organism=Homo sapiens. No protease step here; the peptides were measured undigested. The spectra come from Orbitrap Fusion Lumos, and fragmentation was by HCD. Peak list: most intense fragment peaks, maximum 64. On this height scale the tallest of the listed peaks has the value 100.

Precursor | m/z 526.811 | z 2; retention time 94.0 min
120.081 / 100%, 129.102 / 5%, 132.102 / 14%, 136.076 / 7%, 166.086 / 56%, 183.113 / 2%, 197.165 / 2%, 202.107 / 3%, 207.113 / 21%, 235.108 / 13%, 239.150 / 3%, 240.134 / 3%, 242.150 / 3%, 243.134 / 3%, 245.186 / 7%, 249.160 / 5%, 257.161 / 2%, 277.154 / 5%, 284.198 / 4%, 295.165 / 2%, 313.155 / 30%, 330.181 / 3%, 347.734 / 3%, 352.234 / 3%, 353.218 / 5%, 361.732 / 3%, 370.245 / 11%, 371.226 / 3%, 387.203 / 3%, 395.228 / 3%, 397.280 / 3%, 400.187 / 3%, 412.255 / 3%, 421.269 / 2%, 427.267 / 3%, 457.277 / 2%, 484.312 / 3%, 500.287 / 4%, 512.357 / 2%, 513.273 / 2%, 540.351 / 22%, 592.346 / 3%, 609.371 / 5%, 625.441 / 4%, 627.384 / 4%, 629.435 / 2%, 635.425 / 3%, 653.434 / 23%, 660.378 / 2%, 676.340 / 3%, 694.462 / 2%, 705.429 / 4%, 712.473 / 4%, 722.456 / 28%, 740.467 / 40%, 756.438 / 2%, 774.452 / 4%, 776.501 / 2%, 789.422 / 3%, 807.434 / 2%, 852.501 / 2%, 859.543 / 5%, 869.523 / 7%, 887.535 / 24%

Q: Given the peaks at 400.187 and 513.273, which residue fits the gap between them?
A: The difference is 113.086, which corresponds to leucine or isoleucine (L/I), residue mass 113.084.

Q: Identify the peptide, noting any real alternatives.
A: KQIGLLSFF
Assignment confidence: fairly high
Not ruled out: KQLGLLSFF (very low)
Leucine and isoleucine cannot be told apart here.

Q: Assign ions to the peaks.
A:
120.081	imm F
166.086	y1
207.113	int. SF-CO
235.108	int. SF
239.150	b2-H2O
240.134	b2-NH3
242.150	int. QI
257.161	b2
284.198	int. IGL
313.155	y2
352.234	b3-H2O
353.218	b3-NH3
361.732	b7-H2O++
370.245	b3
397.280	int. IGLL
400.187	y3
412.255	int. QIGL
427.267	b4
512.357	a5
513.273	y4
540.351	b5
625.441	a6
635.425	b6-H2O
653.434	b6
712.473	a7
722.456	b7-H2O
740.467	b7
859.543	a8
869.523	b8-H2O
887.535	b8

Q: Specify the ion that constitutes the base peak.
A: At m/z 120.081: imm F, corresponding to the immonium ion of phenylalanine.